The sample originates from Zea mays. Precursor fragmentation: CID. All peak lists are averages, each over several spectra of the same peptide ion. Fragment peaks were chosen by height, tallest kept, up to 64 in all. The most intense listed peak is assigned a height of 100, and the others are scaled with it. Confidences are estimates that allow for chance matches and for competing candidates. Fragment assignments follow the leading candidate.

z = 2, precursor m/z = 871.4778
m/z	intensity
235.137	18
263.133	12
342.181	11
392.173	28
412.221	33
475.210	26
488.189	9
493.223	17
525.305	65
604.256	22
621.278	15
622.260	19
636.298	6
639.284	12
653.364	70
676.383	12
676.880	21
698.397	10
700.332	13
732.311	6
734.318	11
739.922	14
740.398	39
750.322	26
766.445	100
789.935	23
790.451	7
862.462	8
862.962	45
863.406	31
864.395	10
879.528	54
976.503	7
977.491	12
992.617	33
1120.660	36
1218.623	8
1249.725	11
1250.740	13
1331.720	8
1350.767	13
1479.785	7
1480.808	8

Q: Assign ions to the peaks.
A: 412.221 = y4 | 525.305 = y5 | 653.364 = y6 | 766.445 = y7 | 879.528 = y8 | 992.617 = y9 | 1120.660 = y10 | 1249.725 = y11 | 1350.767 = y12 | 1479.785 = y13 | 740.398 = y13++ | 789.935 = y14++ | 263.133 = b2 | 392.173 = b3 | 493.223 = b4 | 622.260 = b5 | 750.322 = b6 | 863.406 = b7 | 976.503 = b8 | 475.210 = b4-H2O | 604.256 = b5-H2O | 732.311 = b6-H2O | 235.137 = a2 | 862.462 = precursor-H2O++ | 862.962 = precursor-NH3++ | 488.189 = int. ETQ[+0.9840]Q | 790.451 = y14++ isotope | 864.395 = b7 isotope | 1250.740 = y11 isotope | 1480.808 = y13 isotope

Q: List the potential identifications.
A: {"YVETQ[+0.9840]QLLLQIAGHK": "fairly high"}

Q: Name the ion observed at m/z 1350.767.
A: m/z 1350.767 = y12; the last 12 residues (TQQLLLQIAGHK), charge 1+.

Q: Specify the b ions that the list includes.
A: b2, b3, b4, b5, b6, b7 and b8.

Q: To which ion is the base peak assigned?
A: The ion observed at m/z 766.445 is y7. It represents the last 7 residues (LQIAGHK), charge 1+.

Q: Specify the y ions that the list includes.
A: y4, y5, y6, y7, y8, y9, y10, y11, y12, y13 and y14.